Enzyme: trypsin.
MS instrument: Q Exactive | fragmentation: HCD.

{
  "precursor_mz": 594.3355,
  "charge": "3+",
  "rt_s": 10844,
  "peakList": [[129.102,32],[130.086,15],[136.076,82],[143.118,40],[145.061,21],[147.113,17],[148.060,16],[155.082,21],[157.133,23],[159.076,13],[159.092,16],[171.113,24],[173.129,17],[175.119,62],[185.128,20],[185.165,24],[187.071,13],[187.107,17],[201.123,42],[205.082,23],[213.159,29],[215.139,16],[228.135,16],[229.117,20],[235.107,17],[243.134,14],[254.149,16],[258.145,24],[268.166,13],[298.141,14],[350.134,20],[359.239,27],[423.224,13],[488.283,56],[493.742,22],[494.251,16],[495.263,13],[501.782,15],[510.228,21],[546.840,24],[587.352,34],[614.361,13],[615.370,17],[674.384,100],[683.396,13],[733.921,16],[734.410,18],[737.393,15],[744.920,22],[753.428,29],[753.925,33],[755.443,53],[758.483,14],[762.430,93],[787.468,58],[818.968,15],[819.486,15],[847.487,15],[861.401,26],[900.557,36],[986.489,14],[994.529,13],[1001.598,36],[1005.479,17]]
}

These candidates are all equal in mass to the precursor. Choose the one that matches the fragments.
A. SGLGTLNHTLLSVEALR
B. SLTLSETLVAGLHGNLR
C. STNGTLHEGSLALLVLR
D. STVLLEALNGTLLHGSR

The answer is A. Matched b and y fragment ions: 16 for A, 3 for B, 2 for C and 2 for D.

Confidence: 99%
Peak labels: 175.119 (y1), 359.239 (y3), 488.283 (y4), 587.352 (y5), 674.384 (y6), 787.468 (y7), 900.557 (y8), 1001.598 (y9), 683.396 (y12^2+), 733.921 (y13^2+), 762.430 (y14^2+), 818.968 (y15^2+), 847.487 (y16^2+), 145.061 (b2), 258.145 (b3), 994.529 (b10), 753.428 (y14-H2O^2+), 753.925 (y14-NH3^2+), 143.118 (internal GL-CO), 157.133 (internal AL-CO), 159.076 (internal GT), 171.113 (internal GL), 173.129 (internal LS-CO), 185.128 (internal AL), 187.107 (internal SV), 201.123 (internal LS), 215.139 (internal TL), 228.135 (internal LN), 229.117 (internal VE), 734.410 (y13^2+ isotope)